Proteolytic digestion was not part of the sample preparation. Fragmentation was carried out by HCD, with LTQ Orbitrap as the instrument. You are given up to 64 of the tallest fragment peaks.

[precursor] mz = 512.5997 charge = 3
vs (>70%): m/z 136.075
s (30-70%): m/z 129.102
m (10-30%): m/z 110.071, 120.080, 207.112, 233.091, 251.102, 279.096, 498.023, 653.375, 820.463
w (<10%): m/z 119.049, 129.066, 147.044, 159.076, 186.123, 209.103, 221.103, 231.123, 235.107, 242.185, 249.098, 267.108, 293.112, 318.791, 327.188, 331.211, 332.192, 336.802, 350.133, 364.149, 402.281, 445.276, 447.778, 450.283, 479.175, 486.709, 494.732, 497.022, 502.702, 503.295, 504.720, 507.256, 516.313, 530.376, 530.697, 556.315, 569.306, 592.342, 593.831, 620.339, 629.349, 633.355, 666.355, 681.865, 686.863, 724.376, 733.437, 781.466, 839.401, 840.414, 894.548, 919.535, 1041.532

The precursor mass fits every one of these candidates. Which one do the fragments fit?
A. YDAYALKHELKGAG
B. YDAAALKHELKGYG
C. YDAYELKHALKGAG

Option C, YDAYELKHALKGAG. Ion matches (b and y): 7 for A, 6 for B and 13 for C.

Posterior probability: 99%
Marked peaks: Y immonium at 136.075 | b(2)+ at 279.096 | a(2)+ at 251.102 | internal-AY-CO at 207.112 | H immonium at 110.071 | y(7)+ at 653.375 | y(4)+ at 332.192 | y(12)++ at 629.349 | y(13)++ at 686.863 | y(12)-H2O++ at 620.339 | internal-LK at 242.185 | y(11)++ at 593.831 | internal-AY at 235.107 | b(3)+ at 350.133 | y(8)+ at 781.466 | internal-YE at 293.112 | y(6)+ at 516.313 | internal-AYE at 364.149 | internal-LKHA at 450.283 | y(5)+ at 445.276 | internal-DAYE at 479.175 | y(7)++ at 327.188 | y(9)+ at 894.548 | y(10)-H2O++ at 503.295 | internal-HA at 209.103 | y(2)-H2O+ at 129.066 | y(9)++ at 447.778 | internal-KG at 186.123